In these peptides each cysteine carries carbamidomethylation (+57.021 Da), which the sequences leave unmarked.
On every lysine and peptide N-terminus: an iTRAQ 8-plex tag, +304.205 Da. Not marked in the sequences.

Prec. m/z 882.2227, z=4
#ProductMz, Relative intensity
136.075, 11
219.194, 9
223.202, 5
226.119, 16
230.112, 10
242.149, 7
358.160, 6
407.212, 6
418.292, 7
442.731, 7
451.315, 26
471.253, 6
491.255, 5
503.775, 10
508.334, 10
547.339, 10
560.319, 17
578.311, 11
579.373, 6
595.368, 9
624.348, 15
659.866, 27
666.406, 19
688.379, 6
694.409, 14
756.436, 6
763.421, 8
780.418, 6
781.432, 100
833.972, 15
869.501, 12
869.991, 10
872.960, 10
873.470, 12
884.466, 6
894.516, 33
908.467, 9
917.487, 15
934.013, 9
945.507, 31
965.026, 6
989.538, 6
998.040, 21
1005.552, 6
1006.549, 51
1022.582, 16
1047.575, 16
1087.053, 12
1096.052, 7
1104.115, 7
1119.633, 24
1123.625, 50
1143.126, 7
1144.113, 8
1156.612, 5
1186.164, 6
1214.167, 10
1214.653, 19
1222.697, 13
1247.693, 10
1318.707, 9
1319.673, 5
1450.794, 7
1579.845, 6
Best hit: LEFSPQLQAGTSAQAIEDLVTQLDSQK - very high, 99%
Modified residues: only the fixed ones
Chemical formula: C140[13C]14H253N39[15N]2O52
Theoretical neutral mass: 3524.8824 Da
Error: -5.9 ppm
Cleavages seen: 17 of 26
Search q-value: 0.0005
Peak labels:
| m/z | ion |
|---|---|
| 451.315 | y1 |
| 579.373 | y2 |
| 666.406 | y3 |
| 894.516 | y5 |
| 1022.582 | y6 |
| 1123.625 | y7 |
| 1222.697 | y8 |
| 1450.794 | y10 |
| 1579.845 | y11 |
| 418.292 | b1 |
| 547.339 | b2 |
| 694.409 | b3 |
| 781.432 | b4 |
| 1006.549 | b6 |
| 1119.633 | b7 |
| 1247.693 | b8 |
| 1318.707 | b9 |
| 1005.552 | y6-NH3 |
| 873.470 | y13-H2O++ |
| 1096.052 | y18-NH3++ |
| 763.421 | b4-H2O |
| 989.538 | b6-NH3 |
| 226.119 | internal-PQ |
| 230.112 | internal-TQ |
| 242.149 | internal-QL |
| 358.160 | internal-IED |

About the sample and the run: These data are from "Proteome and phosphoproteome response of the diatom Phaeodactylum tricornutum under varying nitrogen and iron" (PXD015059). The specimen is from Phaeodactylum tricornutum. Sample details: material: cells. Peptides were produced with trypsin as the protease. Instrument of acquisition: LTQ Orbitrap Velos.